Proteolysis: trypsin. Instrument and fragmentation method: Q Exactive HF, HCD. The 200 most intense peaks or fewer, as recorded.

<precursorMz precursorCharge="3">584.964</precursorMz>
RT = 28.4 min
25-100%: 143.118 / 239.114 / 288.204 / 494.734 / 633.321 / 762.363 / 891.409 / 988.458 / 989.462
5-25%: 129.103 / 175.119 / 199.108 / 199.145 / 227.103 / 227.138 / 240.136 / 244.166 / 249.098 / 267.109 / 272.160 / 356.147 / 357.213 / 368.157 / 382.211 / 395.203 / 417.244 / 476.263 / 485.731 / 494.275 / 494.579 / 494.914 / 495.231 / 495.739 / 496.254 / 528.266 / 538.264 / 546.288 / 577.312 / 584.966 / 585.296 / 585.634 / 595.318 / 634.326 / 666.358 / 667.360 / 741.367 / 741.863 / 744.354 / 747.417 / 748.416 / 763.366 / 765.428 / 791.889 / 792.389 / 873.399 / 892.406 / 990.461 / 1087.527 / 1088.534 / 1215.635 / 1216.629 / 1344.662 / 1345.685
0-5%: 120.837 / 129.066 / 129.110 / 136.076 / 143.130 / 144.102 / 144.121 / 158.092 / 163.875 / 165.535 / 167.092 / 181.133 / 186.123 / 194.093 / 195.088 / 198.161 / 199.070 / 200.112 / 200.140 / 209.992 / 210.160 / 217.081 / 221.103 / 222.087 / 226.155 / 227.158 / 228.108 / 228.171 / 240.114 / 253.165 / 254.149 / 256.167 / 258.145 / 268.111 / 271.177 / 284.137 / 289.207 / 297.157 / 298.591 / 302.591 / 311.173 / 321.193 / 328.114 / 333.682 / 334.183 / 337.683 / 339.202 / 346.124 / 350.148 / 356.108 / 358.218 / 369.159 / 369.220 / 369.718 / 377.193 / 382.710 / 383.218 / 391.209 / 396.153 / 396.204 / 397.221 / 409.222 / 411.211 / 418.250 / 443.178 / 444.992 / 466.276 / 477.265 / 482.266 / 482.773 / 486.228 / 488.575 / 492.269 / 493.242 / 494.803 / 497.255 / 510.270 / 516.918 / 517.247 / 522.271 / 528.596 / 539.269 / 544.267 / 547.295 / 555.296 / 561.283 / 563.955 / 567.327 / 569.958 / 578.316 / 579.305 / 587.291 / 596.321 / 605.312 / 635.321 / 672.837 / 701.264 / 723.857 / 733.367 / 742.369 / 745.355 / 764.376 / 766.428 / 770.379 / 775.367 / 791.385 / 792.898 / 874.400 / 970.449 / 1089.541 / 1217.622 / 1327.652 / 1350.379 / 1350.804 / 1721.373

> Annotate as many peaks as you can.
175.119 = y1 +R, 288.204 = y2 +L, 417.244 = y3 +E, 546.288 = y4 +E, 633.321 = y5 +S, 762.363 = y6 +E, 891.409 = y7 +E, 988.458 = y8 +P, 494.734 = y8 2+, 1087.527 = y9 +V, 544.267 = y9 2+, 1344.662 = y11 +EK, 672.837 = y11 2+, 741.367 = y12 2+ +H, 494.579 = y12 3+, 791.889 = y13 2+ +T, 528.266 = y13 3+, 272.160 = b2 +[Carbamidomethyl]-IT, 409.222 = b3 +H, 538.264 = b4 +E, 666.358 = b5 +K, 333.682 = b5 2+, 765.428 = b6 +V, 158.092 = y1-NH3, 271.177 = y2-NH3, 744.354 = y6-H2O, 873.399 = y7-H2O, 970.449 = y8-H2O, 485.731 = y8-H2O 2+, 254.149 = b2-H2O, 391.209 = b3-H2O, 747.417 = b6-H2O, 143.118 = a1, 244.166 = a2, 510.270 = a4, 584.966 = precursor 3+, 199.070 = internal-ES-H2O, 199.108 = internal-PE-CO, 217.081 = internal-ES, 221.103 = internal-TH-H2O, 227.103 = internal-PE, 228.171 = internal-KV, 239.114 = internal-TH, 240.136 = internal-EK-H2O, 249.098 = internal-HE-H2O, 258.145 = internal-EK, 267.109 = internal-HE, 328.114 = internal-EES-H2O, 339.202 = internal-EKV-H2O, 346.124 = internal-EES, 350.148 = internal-THE-H2O, 356.147 = internal-PEE, 357.213 = internal-EKV, 368.157 = internal-THE, 377.193 = internal-HEK-H2O, 395.203 = internal-HEK, 443.178 = internal-PEES, 494.275 = internal-HEKV, 496.254 = internal-THEK, 701.264 = internal-PEESEE, 144.121 = a1 iso1, 200.112 = internal-PE-CO iso1, 228.108 = internal-PE iso1, 268.111 = internal-HE iso1, 289.207 = y2 iso1, 334.183 = b5 2+ iso1, 358.218 = internal-EKV iso1, 369.159 = internal-THE iso1, 396.204 = internal-HEK iso1, 418.250 = y3 iso1, 494.914 = y12 3+ iso1, 495.231 = y8 2+ iso1, 497.255 = internal-THEK iso1, 528.596 = y13 3+ iso1, 539.269 = b4 iso1, 547.295 = y4 iso1, 585.296 = precursor 3+ iso1, 585.634 = precursor 3+ iso2, 634.326 = y5 iso1, 667.360 = b5 iso1, 741.863 = y12 2+ iso1, 742.369 = y12 2+ iso2, 745.355 = y6-H2O iso1, 748.416 = b6-H2O iso1, 763.366 = y6 iso1, 764.376 = y6 iso2, 766.428 = b6 iso1, 792.389 = y13 2+ iso1, 792.898 = y13 2+ iso2, 874.400 = y7-H2O iso1, 892.406 = y7 iso1, 989.462 = y8 iso1, 990.461 = y8 iso2, 1088.534 = y9 iso1, 1089.541 = y9 iso2

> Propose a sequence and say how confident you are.
[Carbamidomethyl]-ITHEKVPEESEELR
ID confidence: 90%